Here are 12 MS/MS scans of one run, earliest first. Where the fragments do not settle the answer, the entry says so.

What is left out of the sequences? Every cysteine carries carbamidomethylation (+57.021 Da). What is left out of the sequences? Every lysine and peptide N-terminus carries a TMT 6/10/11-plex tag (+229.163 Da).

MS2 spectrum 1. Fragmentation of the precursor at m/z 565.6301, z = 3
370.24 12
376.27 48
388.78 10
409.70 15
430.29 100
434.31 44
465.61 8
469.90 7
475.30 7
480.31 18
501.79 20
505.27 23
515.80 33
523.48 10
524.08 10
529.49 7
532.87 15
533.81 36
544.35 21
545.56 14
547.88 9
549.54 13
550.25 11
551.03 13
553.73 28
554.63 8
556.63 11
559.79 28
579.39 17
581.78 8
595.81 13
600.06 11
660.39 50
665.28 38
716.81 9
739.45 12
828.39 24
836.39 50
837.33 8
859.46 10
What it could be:
1. IHVCQYCEK - almost certain, 99%
PTMs: only the fixed ones
Calculated monoisotopic mass: 1693.8686 Da
Precursor error: -0.1 ppm
Backbone bonds with an ion: 7 of 8
Order not shown by the fragments: I1-H2
Peak assignments: {"376.27": "y1+", "505.27": "y2+", "665.28": "y3+", "828.39": "y4+", "480.31": "b2+", "579.39": "b3+", "739.45": "b4+", "370.24": "b4++", "434.31": "b5++", "515.80": "b6++", "595.81": "b7++", "660.39": "b8++", "469.90": "y5-H2O++", "559.79": "precursor-H2O+++"}

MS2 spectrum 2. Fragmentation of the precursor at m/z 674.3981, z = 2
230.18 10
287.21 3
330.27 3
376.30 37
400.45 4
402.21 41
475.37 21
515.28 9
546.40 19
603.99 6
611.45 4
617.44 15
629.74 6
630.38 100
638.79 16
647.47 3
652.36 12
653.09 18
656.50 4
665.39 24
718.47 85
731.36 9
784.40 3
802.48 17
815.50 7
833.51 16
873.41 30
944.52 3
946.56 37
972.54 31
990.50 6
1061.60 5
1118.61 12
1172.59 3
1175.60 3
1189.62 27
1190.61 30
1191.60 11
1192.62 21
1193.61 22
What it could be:
1. GDLDTAAVK - almost certain, 99%
PTMs: only the fixed ones
Calculated monoisotopic mass: 1346.7811 Da
Precursor error: +0.4 ppm
Backbone bonds with an ion: 8 of 8
Order not shown by the fragments: none
Peak assignments: {"376.30": "y1+", "475.37": "y2+", "546.40": "y3+", "617.44": "y4+", "718.47": "y5+", "833.51": "y6+", "946.56": "y7+", "1061.60": "y8+", "287.21": "b1+", "402.21": "b2+", "515.28": "b3+", "630.38": "b4+", "731.36": "b5+", "802.48": "b6+", "873.41": "b7+", "972.54": "b8+", "815.50": "y6-H2O+", "784.40": "b6-H2O+", "944.52": "a8+", "665.39": "precursor-H2O++"}

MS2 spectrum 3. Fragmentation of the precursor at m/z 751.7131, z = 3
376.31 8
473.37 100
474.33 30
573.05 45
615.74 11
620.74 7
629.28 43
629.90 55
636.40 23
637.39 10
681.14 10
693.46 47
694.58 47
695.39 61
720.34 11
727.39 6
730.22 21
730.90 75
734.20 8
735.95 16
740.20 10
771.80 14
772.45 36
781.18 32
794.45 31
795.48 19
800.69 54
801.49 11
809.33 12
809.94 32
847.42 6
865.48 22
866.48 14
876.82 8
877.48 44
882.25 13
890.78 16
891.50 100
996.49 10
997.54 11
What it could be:
1. AASMHCQELMATGYPK - almost certain, 99%
PTMs: only the fixed ones
Calculated monoisotopic mass: 2252.1158 Da
Precursor error: +0.8 ppm
Backbone bonds with an ion: 9 of 15
Order not shown by the fragments: A1-H5, C6-E8
Peak assignments: {"376.31": "y1+", "473.37": "y2+", "636.40": "y3+", "693.46": "y4+", "794.45": "y5+", "865.48": "y6+", "996.49": "y7+", "727.39": "b5+", "573.05": "b8++", "629.28": "b9++", "730.22": "b11++", "781.18": "b12++", "809.33": "b13++", "890.78": "b14++", "847.42": "y6-H2O+", "997.54": "b7-H2O+", "474.33": "y2+ 13C", "637.39": "y3+ 13C", "795.48": "y5+ 13C", "866.48": "y6+ 13C"}

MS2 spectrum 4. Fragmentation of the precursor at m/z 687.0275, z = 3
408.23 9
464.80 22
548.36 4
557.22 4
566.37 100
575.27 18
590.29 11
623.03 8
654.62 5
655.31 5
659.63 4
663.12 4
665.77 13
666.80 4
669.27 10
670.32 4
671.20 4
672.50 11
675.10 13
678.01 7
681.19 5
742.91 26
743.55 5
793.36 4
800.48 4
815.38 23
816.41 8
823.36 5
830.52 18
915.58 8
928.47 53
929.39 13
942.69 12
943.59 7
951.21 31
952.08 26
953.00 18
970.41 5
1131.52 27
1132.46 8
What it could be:
1. TEDTFFMSNKPQR - almost certain, 99%
PTMs: only the fixed ones
Calculated monoisotopic mass: 2058.0610 Da
Precursor error: -0.2 ppm
Backbone bonds with an ion: 5 of 12
Order not shown by the fragments: T1-E2, T4-F5, M7-K10, P11-R13
Peak assignments: {"742.91": "y10++", "800.48": "y11++", "575.27": "b3+", "823.36": "b5+", "970.41": "b6+", "830.52": "b10++", "557.22": "b3-H2O+", "681.19": "precursor-H2O+++"}

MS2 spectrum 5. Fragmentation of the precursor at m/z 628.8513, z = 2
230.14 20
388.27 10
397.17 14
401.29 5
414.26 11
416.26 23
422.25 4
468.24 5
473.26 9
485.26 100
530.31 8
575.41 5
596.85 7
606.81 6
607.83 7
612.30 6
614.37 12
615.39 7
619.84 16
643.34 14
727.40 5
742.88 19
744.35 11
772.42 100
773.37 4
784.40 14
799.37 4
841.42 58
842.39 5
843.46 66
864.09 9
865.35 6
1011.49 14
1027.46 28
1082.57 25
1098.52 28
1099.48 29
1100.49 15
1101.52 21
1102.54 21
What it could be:
1. WGGLEAPAAR - almost certain, 99%
PTMs: only the fixed ones
Calculated monoisotopic mass: 1255.6876 Da
Precursor error: +0.3 ppm
Backbone bonds with an ion: 8 of 9
Order not shown by the fragments: P7-A8
Peak assignments: {"414.26": "y4+", "485.26": "y5+", "614.37": "y6+", "727.40": "y7+", "784.40": "y8+", "841.42": "y9+", "416.26": "b1+", "473.26": "b2+", "530.31": "b3+", "643.34": "b4+", "772.42": "b5+", "843.46": "b6+", "1011.49": "b8+", "1082.57": "b9+", "397.17": "y4-NH3+", "468.24": "y5-NH3+", "388.27": "a1+", "619.84": "precursor-H2O++", "773.37": "b5+ 13C", "842.39": "y9+ 13C"}

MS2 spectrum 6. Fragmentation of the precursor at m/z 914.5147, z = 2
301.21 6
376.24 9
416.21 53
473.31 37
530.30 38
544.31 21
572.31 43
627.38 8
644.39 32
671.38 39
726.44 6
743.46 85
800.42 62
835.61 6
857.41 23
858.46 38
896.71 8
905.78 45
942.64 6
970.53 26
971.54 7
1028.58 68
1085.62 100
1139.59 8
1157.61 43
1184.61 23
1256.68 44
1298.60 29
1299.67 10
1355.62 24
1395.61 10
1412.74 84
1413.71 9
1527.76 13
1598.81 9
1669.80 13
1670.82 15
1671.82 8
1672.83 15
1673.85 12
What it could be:
1. ADGVVEGIDVNGPK - almost certain, 99%
PTMs: only the fixed ones
Calculated monoisotopic mass: 1827.0144 Da
Precursor error: +0.3 ppm
Backbone bonds with an ion: 12 of 13
Order not shown by the fragments: G3-V4
Peak assignments: {"376.24": "y1+", "473.31": "y2+", "530.30": "y3+", "644.39": "y4+", "743.46": "y5+", "858.46": "y6+", "1028.58": "y8+", "1157.61": "y9+", "1256.68": "y10+", "1412.74": "y12+", "1527.76": "y13+", "301.21": "b1+", "416.21": "b2+", "572.31": "b4+", "671.38": "b5+", "800.42": "b6+", "857.41": "b7+", "970.53": "b8+", "1085.62": "b9+", "1184.61": "b10+", "1298.60": "b11+", "627.38": "y4-NH3+", "726.44": "y5-NH3+", "1139.59": "y9-H2O+", "544.31": "a4+", "942.64": "a8+", "1355.62": "b12+ or y11+", "905.78": "precursor-H2O++", "1299.67": "b11+ 13C", "1413.71": "y12+ 13C"}

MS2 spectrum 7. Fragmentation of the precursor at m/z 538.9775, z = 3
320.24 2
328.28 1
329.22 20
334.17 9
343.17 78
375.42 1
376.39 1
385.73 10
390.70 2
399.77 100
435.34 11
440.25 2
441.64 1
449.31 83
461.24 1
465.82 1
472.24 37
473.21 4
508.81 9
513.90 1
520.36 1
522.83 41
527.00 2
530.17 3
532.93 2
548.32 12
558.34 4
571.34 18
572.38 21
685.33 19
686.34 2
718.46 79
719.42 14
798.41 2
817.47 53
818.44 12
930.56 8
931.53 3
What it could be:
1. SSGSHLVFVPSLR - almost certain, 99%
PTMs: only the fixed ones
Calculated monoisotopic mass: 1613.9092 Da
Precursor error: +0.9 ppm
Backbone bonds with an ion: 7 of 12
Order not shown by the fragments: S1-G3, P10-R13
Peak assignments: {"472.24": "y4+", "571.34": "y5+", "718.46": "y6+", "817.47": "y7+", "930.56": "y8+", "385.73": "y10+++", "461.24": "b3+", "548.32": "b4+", "685.33": "b5+", "343.17": "b5++", "798.41": "b6+", "399.77": "b6++", "449.31": "b7++", "522.83": "b8++", "572.38": "b9++", "530.17": "b4-H2O+", "334.17": "b5-H2O++", "390.70": "b6-H2O++", "473.21": "y4+ 13C", "686.34": "b5+ 13C", "719.42": "y6+ 13C", "818.44": "y7+ 13C", "931.53": "y8+ 13C"}

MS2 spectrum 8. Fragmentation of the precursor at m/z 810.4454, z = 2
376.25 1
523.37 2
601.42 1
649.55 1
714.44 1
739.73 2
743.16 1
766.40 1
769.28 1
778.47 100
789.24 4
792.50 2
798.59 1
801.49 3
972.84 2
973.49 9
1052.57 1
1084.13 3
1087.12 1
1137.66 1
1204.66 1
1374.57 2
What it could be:
1. GEGLQLM(ox)NLMLR - about even, 45%
2. EEIINCAQGK - less likely, 20%
3. GEGLQLMNLM(ox)LR - less likely, 15%
Peak assignments for the leading candidate: {"801.49": "precursor-H2O++"}

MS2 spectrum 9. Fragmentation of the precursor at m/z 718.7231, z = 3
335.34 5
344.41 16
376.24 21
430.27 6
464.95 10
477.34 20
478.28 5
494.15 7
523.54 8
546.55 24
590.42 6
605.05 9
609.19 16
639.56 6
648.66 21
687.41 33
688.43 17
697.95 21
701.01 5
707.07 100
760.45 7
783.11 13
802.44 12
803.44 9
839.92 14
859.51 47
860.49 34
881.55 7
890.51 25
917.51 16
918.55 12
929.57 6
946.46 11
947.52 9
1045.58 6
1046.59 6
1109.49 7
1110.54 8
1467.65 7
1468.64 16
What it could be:
1. GLSCLVSYQDDPLTK - almost certain, 99%
PTMs: only the fixed ones
Calculated monoisotopic mass: 2153.1444 Da
Precursor error: +1.4 ppm
Backbone bonds with an ion: 10 of 14
Order not shown by the fragments: G1-L5
Peak assignments: {"376.24": "y1+", "477.34": "y2+", "590.42": "y3+", "687.41": "y4+", "344.41": "y4++", "802.44": "y5+", "917.51": "y6+", "1045.58": "y7+", "523.54": "y7++", "605.05": "y8++", "648.66": "y9++", "697.95": "y10++", "760.45": "b5+", "859.51": "b6+", "430.27": "b6++", "946.46": "b7+", "1109.49": "b8+", "1467.65": "b11+", "783.11": "b12++", "839.92": "b13++", "464.95": "b7-H2O++", "546.55": "b8-H2O++", "478.28": "y2+ 13C", "688.43": "y4+ 13C", "918.55": "y6+ 13C"}

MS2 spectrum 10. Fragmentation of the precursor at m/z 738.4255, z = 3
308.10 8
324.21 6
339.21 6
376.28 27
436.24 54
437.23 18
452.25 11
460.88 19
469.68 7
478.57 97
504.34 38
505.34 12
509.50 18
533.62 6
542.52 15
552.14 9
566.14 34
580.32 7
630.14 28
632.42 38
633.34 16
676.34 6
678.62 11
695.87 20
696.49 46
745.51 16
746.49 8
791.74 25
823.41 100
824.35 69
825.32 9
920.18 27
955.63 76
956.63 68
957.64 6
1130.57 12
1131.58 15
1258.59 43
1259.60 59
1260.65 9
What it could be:
1. STEEFPPLQPILQQK - almost certain, 99%
PTMs: only the fixed ones
Calculated monoisotopic mass: 2212.2509 Da
Precursor error: +1.7 ppm
Backbone bonds with an ion: 11 of 14
Order not shown by the fragments: S1-E4
Peak assignments: {"376.28": "y1+", "504.34": "y2+", "632.42": "y3+", "745.51": "y4+", "955.63": "y6+", "478.57": "y6++", "542.52": "y7++", "695.87": "y10++", "676.34": "b4+", "823.41": "b5+", "460.88": "b6++", "509.50": "b7++", "1130.57": "b8+", "566.14": "b8++", "1258.59": "b9+", "630.14": "b9++", "678.62": "b10++", "791.74": "b12++", "505.34": "y2+ 13C", "633.34": "y3+ 13C", "746.49": "y4+ 13C"}

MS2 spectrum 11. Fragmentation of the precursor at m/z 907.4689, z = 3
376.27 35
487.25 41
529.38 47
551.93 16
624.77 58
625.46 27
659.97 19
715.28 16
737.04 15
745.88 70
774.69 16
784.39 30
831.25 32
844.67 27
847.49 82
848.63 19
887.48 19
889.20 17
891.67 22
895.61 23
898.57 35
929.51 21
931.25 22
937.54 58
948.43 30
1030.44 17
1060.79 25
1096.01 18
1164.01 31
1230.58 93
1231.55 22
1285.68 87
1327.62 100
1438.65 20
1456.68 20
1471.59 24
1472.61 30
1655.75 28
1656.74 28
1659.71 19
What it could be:
1. TLPM(ox)QIDGEPWMQTPCTIK - highly likely, 90%
PTMs: oxidation on M4
Calculated monoisotopic mass: 2719.3789 Da
Precursor error: +2.2 ppm
Backbone bonds with an ion: 6 of 18
Order not shown by the fragments: T1-I6, D7-E9, W11-Q13, P15-I18
Peak assignments: {"376.27": "y1+", "847.49": "y5+", "948.43": "y6+", "745.88": "y10++", "929.51": "b6+", "1230.58": "b9+", "1327.62": "b10+", "937.54": "b14++", "737.04": "y10-H2O++", "1164.01": "b18-H2O++", "848.63": "y5+ 13C", "1231.55": "b9+ 13C"}

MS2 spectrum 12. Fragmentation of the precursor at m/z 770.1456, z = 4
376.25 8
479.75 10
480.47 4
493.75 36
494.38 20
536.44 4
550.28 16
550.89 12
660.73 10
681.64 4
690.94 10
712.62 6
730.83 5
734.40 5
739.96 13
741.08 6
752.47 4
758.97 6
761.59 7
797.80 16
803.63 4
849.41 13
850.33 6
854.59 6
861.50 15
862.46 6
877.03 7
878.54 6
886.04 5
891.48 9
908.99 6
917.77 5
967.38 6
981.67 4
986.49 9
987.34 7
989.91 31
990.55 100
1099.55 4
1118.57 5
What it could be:
1. FVEEDHIPYINAFQHFPEQMK - highly likely, 90%
PTMs: only the fixed ones
Calculated monoisotopic mass: 3076.5523 Da
Precursor error: +0.3 ppm
Backbone bonds with an ion: 8 of 20
Order not shown by the fragments: F1-E4, P8-I10, N11-H15, P17-M20
Peak assignments: {"376.25": "y1+", "861.50": "y5+", "803.63": "y11++", "989.91": "y14++", "660.73": "y14+++", "734.40": "b4+", "849.41": "b5+", "986.49": "b6+", "493.75": "b6++", "1099.55": "b7+", "550.28": "b7++", "690.94": "b15+++", "739.96": "b16+++", "850.33": "b5+ 13C", "862.46": "y5+ 13C"}

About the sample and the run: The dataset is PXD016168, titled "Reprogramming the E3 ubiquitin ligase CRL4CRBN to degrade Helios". The sample was prepared from Homo sapiens. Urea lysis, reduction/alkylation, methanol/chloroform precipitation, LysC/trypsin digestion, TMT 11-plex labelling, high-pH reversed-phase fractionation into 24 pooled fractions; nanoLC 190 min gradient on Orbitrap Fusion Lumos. Conditions of this sample: run type: fraction series; strain: Jurkat; material: cells; health: T-cell acute lymphoblastic leukemia cell line; time: 4 hours; tmt channels: vehicle (DMSO) x3, ALV1 1 µM, ALV2 1 µM; fraction: 5. The sample was digested using trypsin. Spectra were recorded on Orbitrap Fusion Lumos using CID fragmentation. Fragment masses are of low resolution, good to about 0.5 m/z.